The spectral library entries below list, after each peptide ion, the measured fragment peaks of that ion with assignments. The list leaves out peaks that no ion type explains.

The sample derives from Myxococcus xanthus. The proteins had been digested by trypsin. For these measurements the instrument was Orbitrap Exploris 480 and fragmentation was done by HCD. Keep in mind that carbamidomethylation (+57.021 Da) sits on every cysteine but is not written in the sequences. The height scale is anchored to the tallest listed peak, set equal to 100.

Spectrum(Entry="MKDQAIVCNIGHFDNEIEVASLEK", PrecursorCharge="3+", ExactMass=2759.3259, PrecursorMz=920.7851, productMz=np.array([258.144, 260.143, 276.156, 315.129, 375.169, 476.271, 547.309, 574.265, 646.382, 670.325, 684.329, 687.348, 765.875, 775.423, 786.421, 794.380, 815.380, 877.105, 888.501, 915.108, 936.921, 987.967, 993.473, 1037.502, 1057.987, 1094.046, 1129.563, 1131.589, 1185.080, 1193.588, 1230.612, 1242.578, 1243.094, 1246.615, 1251.110, 1393.683, 1530.755, 1587.767]), ab=np.array([18, 52, 22, 21, 32, 29, 28, 23, 13, 19, 25, 36, 19, 20, 20, 17, 13, 27, 12, 36, 20, 35, 12, 62, 24, 59, 50, 23, 20, 18, 12, 15, 16, 28, 100, 38, 12, 32]), annotation=["y2-H2O", "b2", "y2", "int DQA", "b3", "y4", "y5", "b5", "y6", "b6-NH3", "b12 2+", "b6", "y13 2+", "y7", "b7", "y14 2+", "b14 2+", "y23 3+", "y8", "parent-NH3 3+", "b16 2+", "y17 2+", "b17 2+", "y18 2+", "b18 2+", "y19 2+", "y20 2+", "y10", "y21-NH3 2+", "y21 2+", "b11", "y22-NH3 2+", "b22 2+", "y11", "y22 2+", "y12", "y13", "y14"])
Assignment confidence: 99%

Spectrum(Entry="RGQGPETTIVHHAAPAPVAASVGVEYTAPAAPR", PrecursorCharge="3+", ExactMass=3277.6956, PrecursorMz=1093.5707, productMz=np.array([272.171, 280.139, 511.297, 582.334, 588.807, 625.302, 657.338, 683.387, 692.856, 719.870, 728.375, 776.902, 812.420, 828.440, 846.444, 910.483, 912.486, 940.490, 945.998, 948.008, 975.490, 981.521, 1016.020, 1016.533, 1025.040, 1039.551, 1052.057, 1065.579, 1074.569, 1087.573, 1087.903, 1103.086, 1120.587, 1131.576, 1152.621, 1176.612, 1217.134, 1230.640, 1313.659, 1317.683, 1384.712, 1388.713, 1455.740, 1459.753, 1655.876, 1726.935, 1823.969, 1895.007, 1966.044]), ab=np.array([3, 3, 8, 3, 10, 2, 26, 3, 51, 3, 100, 4, 36, 3, 5, 8, 7, 3, 7, 4, 6, 9, 2, 3, 4, 10, 11, 3, 11, 5, 13, 3, 4, 15, 4, 19, 4, 4, 4, 8, 8, 7, 10, 7, 24, 3, 48, 14, 9]), annotation=["y2", "int HAA", "y5", "y6", "b11 2+", "b6", "b12 2+", "y7", "b13 2+", "b14-NH3 2+", "b14 2+", "b15 2+", "b16 2+", "y17 2+", "y8", "b18 2+", "y19 2+", "b9", "b19 2+", "y20 2+", "y9", "b20 2+", "b21-H2O 2+", "b21-NH3 2+", "b21 2+", "b10", "y22 2+", "b22-H2O 2+", "y10", "parent-H2O 3+", "parent-NH3 3+", "b23 2+", "y23 2+", "y11", "b24 2+", "b11", "b25 2+", "y12", "b12", "y13", "b13", "y14", "b14", "y15", "y17", "y18", "y19", "y20", "y21"])
Assignment confidence: 99%